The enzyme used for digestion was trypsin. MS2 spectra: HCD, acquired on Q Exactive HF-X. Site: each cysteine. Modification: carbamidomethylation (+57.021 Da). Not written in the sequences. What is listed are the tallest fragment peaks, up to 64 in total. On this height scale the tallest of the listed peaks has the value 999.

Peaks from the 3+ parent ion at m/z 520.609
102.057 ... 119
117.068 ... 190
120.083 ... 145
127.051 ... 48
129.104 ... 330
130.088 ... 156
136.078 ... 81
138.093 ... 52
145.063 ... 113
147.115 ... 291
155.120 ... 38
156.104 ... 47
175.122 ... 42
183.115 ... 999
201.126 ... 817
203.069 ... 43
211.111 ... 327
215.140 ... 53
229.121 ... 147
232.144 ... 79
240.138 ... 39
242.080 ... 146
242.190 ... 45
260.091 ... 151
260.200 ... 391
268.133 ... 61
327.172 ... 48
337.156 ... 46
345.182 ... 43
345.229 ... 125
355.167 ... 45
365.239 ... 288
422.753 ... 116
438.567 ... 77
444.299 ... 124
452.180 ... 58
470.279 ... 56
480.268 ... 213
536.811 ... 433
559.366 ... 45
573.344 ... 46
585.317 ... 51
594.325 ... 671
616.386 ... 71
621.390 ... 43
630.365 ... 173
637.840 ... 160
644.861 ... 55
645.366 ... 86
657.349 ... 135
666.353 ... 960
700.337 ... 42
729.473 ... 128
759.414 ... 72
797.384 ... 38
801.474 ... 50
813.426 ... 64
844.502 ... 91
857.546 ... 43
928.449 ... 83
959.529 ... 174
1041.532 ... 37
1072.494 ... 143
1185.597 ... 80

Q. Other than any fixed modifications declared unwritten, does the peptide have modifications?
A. No, none.

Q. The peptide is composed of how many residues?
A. Length: 14 residues.

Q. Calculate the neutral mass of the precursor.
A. 1558.805 Da, calculated as (m/z − 1.00728) × 3.

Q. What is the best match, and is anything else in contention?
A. EVGSDLDDIRAELK, 99%

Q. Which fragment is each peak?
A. {"147.115": "y1", "260.200": "y2", "616.386": "y5", "729.473": "y6", "365.239": "y6^2+", "844.502": "y7", "422.753": "y7^2+", "959.529": "y8", "480.268": "y8^2+", "536.811": "y9^2+", "594.325": "y10^2+", "637.840": "y11^2+", "666.353": "y12^2+", "229.121": "b2", "129.104": "y1-H2O", "130.088": "y1-NH3", "585.317": "y10-H2O^2+", "657.349": "y12-H2O^2+", "211.111": "b2-H2O", "268.133": "b3-H2O", "355.167": "b4-H2O", "102.057": "a1", "201.126": "a2", "117.068": "int GS-CO", "127.051": "int GS-H2O", "145.063": "int GS", "203.069": "int SD", "242.080": "int GSD-H2O", "260.091": "int GSD", "470.279": "int IRAE"}
Probably co-isolated: KLGFIGGQEGEVIGR (3+, m/z 520.63): y1 175.122, y2 232.144, b2 242.190, y3 345.229, y4 444.299, b5 559.366, y5 573.344, y6 630.365, y7 759.414, b8 801.474